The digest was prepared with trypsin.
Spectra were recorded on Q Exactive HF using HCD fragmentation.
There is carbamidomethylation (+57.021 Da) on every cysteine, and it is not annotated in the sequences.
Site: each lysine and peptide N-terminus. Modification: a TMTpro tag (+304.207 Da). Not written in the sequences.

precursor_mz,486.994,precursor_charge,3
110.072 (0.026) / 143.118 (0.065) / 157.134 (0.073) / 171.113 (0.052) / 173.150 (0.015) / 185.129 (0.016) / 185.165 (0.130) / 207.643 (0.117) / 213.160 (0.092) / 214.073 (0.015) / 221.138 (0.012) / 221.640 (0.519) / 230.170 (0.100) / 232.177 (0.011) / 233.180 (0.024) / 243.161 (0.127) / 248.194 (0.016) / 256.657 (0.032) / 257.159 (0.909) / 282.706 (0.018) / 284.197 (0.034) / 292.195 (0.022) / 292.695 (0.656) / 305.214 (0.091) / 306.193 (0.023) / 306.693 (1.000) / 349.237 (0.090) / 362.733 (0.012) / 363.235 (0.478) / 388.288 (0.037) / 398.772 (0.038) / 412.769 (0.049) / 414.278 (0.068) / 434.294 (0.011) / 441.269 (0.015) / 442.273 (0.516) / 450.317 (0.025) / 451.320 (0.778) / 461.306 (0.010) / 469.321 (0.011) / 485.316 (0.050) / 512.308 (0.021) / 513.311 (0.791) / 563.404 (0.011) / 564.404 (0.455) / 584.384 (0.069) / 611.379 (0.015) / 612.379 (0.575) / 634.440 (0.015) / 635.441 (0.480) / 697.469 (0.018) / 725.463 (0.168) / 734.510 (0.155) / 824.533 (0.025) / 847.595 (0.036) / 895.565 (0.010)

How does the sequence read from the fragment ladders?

With a charge of 3+, the precursor at m/z 486.994 amounts to 1457.960 Da as a neutral molecule.

y ladder (C-terminus first), start = water + proton (19.018):
y1 451.320: +432.302 = K(+304.21)
y2 564.404: +113.084 = L/I
y3 635.441: +71.037 = A
y4 734.510: +99.069 = V
y5 847.595: +113.085 = L/I
Final y -> MH+: 611.37 = an open gap

Stepping through the b ions from the N-terminus, beginning from a proton (1.007):
b1 442.273: +441.266 = H with the terminal +304.21
b2 513.311: +71.038 = A
b3 612.379: +99.068 = V
b4 725.463: +113.084 = L/I
b5 824.533: +99.070 = V
b6 895.565: +71.032 = A
Final b -> MH+ less water: 545.39 = maybe K(+304.21) + L/I; order not shown

The match is HAVLVALK (calculated mass 1457.958 Da). Caveat: nothing in these steps tells L from I.

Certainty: very strong, 99%
Annotation: 451.320 y1, 564.404 y2, 282.706 y2^2, 635.441 y3, 734.510 y4, 847.595 y5, 442.273 b1, 221.640 b1^2, 513.311 b2, 257.159 b2^2, 612.379 b3, 306.693 b3^2, 725.463 b4, 363.235 b4^2, 824.533 b5, 412.769 b5^2, 895.565 b6, 434.294 y1-17, 414.278 a1, 485.316 a2, 584.384 a3, 697.469 a4, 143.118 AV-28 internal, 157.134 AL-28 internal, 171.113 AV internal, 185.129 AL internal, 185.165 VL-28 internal, 213.160 VL internal, 284.197 AVL internal, 110.072 imm H, 305.214 whole tag